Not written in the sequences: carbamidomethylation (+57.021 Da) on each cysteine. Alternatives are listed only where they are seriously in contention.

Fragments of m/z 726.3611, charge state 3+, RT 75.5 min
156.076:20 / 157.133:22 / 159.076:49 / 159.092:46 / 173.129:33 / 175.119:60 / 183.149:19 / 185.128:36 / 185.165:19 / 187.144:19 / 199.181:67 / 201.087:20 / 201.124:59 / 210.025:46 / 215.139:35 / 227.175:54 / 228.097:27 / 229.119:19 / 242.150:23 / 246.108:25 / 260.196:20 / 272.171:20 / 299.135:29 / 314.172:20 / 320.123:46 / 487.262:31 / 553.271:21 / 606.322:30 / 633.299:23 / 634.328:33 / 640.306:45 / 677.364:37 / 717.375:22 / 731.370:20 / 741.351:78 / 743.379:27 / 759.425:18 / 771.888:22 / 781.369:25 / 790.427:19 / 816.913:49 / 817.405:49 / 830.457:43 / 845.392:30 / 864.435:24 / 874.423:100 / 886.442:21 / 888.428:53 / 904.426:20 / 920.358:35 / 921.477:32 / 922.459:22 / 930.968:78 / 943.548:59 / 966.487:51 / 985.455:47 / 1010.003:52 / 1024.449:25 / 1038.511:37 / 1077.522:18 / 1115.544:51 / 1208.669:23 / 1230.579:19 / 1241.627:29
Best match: TGSALDFVRN[Deamidated]NLFTSSAGYR (likely, 65%) / TGSALDFVRNN[Deamidated]LFTSSAGYR (long shot, 30%)
Protein: Collagen alpha-3(VI) chain (COL6A3, P12111)
Measured neutral mass: 2176.061 Da
Fragment assignments, taking the likeliest candidate:
874.423	y15(2+)
930.968	y16(2+)
741.351	y7
175.119	y1
888.428	y8
1010.003	y18(2+)
1115.544	y10
966.487	y17(2+)
159.076	b2
816.913	y14(2+)
640.306	y6
1038.511	y19(2+)
299.135	b4-H2O
228.097	b3-H2O
743.379	y13(2+)
246.108	b3
922.459	y16-NH3(2+)
553.271	y5
1230.579	y11

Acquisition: Derived from Homo sapiens. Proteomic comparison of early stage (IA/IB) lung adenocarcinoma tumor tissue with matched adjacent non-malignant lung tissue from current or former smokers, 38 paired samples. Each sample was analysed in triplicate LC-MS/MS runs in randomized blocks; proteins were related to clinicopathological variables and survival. Sample conditions: material: lung tissue; clinical group: lung adenocarcinoma tumor; method: nanoLC-MS/MS, Q Exactive Plus, data-dependent, label-free. How were the ions fragmented? By HCD.